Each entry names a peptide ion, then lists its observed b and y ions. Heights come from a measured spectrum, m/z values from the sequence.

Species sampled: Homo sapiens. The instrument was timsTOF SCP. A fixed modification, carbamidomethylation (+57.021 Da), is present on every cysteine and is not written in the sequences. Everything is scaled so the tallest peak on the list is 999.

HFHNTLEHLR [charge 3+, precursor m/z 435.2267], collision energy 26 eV
144.605|51 <y2++>
211.600|914 <b3++>
285.135|717 <b2>
288.203|564 <y2>
319.146|999 <b5++>
422.194|260 <b3>
425.262|626 <y3>
510.273|734 <y8++>
536.236|745 <b4>
554.305|463 <y4>
565.281|502 <b9++>
583.807|689 <y9++>
637.284|147 <b5>
667.389|480 <y5>
768.436|677 <y6>
879.411|260 <b7>
882.479|519 <y7>

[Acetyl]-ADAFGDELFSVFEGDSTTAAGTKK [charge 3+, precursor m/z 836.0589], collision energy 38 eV
229.082|224 <b2>
300.119|999 <b3>
376.255|95 <y3>
433.277|337 <y4>
447.187|428 <b4>
490.256|132 <y10++>
504.209|311 <b5>
504.314|66 <y5>
518.767|126 <y11++>
575.351|166 <y6>
583.288|171 <y12++>
619.236|144 <b6>
656.823|190 <y13++>
676.399|208 <y7>
706.357|129 <y14++>
748.278|158 <b7>
749.873|202 <y15++>
777.446|107 <y8>
823.407|729 <y16++>
861.362|113 <b8>
864.479|37 <y9>
879.949|224 <y17++>
944.470|165 <y18++>
979.505|89 <y10>
1001.984|397 <y19++>
1008.431|92 <b9>
1030.495|542 <y20++>
1036.527|145 <y11>
1104.029|357 <y21++>
1139.547|131 <y22++>
1165.570|107 <y12>
1197.061|187 <y23++>
1312.638|47 <y13>
1411.706|97 <y14>
1498.738|89 <y15>

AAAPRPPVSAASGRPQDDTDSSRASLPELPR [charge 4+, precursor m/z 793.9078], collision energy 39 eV
272.172|553 <y2>
385.256|892 <y3>
567.307|479 <b13++>
606.838|999 <y11++>
611.351|702 <y5>
645.357|768 <b14++>
714.876|726 <y13++>
772.389|644 <y14++>
872.940|322 <b18++>
882.504|611 <y8>
980.977|578 <b20++>
989.553|347 <b11>

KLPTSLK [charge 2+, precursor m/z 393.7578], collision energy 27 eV
260.197|402 <y2>
339.239|217 <b3>
347.229|421 <y3>
448.277|652 <y4>
527.319|694 <b5>
545.329|999 <y5>
640.403|393 <b6>
658.413|356 <y6>

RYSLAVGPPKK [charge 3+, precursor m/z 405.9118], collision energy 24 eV
263.671|788 <y5++>
372.261|563 <y3>
407.204|577 <b3>
520.288|711 <b4>
526.335|535 <y5>
591.325|999 <b5>
625.403|485 <y6>
690.393|289 <b6>
696.440|373 <y7>